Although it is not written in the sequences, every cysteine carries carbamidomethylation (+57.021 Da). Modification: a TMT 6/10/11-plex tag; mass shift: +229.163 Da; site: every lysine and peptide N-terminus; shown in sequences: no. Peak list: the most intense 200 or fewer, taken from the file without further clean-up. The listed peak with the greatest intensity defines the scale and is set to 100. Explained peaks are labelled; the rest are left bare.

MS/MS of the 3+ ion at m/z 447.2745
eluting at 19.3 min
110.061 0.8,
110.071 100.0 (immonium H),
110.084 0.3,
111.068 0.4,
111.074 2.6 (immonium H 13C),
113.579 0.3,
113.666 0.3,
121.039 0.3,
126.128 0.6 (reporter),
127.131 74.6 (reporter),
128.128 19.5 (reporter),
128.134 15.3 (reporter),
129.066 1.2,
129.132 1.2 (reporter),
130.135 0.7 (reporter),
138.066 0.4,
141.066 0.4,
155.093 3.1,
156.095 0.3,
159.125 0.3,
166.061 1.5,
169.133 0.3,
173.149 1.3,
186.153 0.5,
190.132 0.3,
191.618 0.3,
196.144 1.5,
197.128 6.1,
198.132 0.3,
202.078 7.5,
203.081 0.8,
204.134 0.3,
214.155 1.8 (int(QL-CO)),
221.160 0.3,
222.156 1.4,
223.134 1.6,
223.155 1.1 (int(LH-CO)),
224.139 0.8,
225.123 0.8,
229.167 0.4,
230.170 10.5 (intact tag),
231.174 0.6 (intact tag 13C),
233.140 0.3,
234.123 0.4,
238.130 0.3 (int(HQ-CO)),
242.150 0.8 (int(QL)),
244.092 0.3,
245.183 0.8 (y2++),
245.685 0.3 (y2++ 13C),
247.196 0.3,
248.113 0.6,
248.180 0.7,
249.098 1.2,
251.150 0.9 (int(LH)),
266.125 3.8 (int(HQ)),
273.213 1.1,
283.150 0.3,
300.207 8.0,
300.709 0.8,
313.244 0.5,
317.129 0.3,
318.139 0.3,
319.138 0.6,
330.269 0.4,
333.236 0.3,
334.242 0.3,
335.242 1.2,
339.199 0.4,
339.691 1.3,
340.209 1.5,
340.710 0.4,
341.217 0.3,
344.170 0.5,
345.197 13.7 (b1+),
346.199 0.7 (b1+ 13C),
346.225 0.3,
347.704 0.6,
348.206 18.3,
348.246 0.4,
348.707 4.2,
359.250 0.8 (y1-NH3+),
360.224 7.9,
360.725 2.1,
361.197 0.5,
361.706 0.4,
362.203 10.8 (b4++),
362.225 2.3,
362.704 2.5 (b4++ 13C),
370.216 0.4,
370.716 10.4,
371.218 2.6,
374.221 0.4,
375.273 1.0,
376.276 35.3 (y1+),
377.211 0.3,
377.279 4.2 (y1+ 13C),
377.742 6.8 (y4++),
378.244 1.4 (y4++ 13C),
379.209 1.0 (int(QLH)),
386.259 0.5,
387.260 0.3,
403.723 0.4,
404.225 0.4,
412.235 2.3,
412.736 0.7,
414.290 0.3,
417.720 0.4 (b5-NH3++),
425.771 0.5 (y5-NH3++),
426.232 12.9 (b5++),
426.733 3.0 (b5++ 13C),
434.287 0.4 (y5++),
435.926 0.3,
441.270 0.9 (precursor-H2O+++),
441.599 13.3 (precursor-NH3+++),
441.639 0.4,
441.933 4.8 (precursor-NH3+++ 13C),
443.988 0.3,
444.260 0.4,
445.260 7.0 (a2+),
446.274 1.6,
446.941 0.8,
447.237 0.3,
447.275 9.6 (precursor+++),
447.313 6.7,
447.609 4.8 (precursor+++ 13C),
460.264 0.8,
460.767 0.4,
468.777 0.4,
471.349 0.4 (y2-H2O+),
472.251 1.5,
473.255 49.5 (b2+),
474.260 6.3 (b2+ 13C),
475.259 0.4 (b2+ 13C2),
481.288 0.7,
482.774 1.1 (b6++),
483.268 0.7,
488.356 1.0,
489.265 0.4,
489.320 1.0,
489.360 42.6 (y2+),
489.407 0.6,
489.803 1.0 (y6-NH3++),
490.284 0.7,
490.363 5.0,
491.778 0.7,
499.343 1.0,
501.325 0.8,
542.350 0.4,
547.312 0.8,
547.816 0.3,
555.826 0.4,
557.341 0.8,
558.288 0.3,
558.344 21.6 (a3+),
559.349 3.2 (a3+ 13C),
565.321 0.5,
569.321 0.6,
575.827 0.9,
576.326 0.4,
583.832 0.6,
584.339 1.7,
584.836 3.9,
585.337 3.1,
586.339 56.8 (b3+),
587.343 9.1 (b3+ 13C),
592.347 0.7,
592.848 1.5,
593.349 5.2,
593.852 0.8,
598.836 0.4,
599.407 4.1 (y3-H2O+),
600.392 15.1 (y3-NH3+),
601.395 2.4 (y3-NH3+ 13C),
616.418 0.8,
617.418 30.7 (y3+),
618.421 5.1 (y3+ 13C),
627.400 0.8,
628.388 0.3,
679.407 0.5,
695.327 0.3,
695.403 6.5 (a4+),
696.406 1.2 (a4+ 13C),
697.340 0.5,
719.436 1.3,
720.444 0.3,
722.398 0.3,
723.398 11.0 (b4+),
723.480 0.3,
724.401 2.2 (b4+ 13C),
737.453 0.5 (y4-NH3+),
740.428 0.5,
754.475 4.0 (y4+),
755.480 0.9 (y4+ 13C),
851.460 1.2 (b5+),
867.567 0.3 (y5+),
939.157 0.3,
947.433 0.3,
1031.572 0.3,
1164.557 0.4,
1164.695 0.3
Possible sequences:
1) DQLHQLK (confident)
Modifications: only the fixed ones; Chemical formula: C54[13C]8H104N14[15N]2O16; Mass error: -0.6 ppm; Intensity explained: 79%; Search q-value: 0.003; Protein: PA2169 family four-helix-bundle protein (EU348_09860, A0A411DMF9)

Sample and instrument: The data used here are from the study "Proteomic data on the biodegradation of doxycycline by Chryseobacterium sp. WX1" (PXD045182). The sample derives from Chryseobacterium sp. P567. Sample conditions: strain: WX1; material: cells; time: 24 h; medium: doxycycline degradation medium. The sample was digested using trypsin. Setup: Orbitrap Exploris 480, HCD.